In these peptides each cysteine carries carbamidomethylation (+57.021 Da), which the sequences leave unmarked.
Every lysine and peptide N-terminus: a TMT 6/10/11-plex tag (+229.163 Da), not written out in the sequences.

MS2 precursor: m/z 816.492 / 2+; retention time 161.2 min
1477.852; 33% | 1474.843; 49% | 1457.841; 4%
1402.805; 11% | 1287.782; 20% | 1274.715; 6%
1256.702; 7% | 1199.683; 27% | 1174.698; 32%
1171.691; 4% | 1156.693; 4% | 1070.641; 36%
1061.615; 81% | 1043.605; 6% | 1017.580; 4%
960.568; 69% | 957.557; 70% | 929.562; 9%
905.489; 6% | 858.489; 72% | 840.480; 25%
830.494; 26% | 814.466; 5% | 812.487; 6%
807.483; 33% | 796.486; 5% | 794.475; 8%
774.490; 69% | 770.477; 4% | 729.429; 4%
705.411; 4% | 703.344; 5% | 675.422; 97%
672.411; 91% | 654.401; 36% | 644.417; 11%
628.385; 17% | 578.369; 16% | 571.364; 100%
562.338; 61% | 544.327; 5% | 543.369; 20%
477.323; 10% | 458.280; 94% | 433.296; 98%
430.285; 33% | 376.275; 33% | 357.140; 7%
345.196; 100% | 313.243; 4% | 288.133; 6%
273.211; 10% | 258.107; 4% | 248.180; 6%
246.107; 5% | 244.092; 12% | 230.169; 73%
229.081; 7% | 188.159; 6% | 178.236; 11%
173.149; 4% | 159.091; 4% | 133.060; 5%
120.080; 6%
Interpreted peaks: 159.091 imm(W); 230.169 cleaved tag; 288.133 int(TW); 345.196 b1; 376.275 y1; 430.285 a2; 433.296 y2; 458.280 b2; 543.369 a3; 544.327 y3-H2O; 562.338 y3; 571.364 b3; 644.417 a4; 654.401 b4-H2O; 672.411 b4; 675.422 y4; 774.490 y5; 807.483 precursor-H2O++; 830.494 a5; 840.480 b5-H2O; 858.489 b5; 929.562 a6; 957.557 b6; 960.568 y6; 1043.605 y7-H2O; 1061.615 y7; 1070.641 b7; 1156.693 y8-H2O; 1171.691 a8; 1174.698 y8; 1199.683 b8; 1256.702 b9; 1287.782 y9
What it could be:
#1 DLLTWVLEGK, high, 99%
Chemical formula: C71[13C]8H128N14[15N]2O20; Theoretical neutral mass: 1630.9700 Da; Bonds covered: 9 of 9; Protein match: Prostaglandin reductase 1 (PTGR1, A0ABI7WG65); Location: 319-328

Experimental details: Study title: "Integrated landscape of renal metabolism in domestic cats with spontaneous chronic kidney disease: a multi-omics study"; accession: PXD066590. Derived from Felis catus. The sample: material: kidney cortex. The peptides come from proteins digested with trypsin. Data acquired on Orbitrap Fusion Lumos.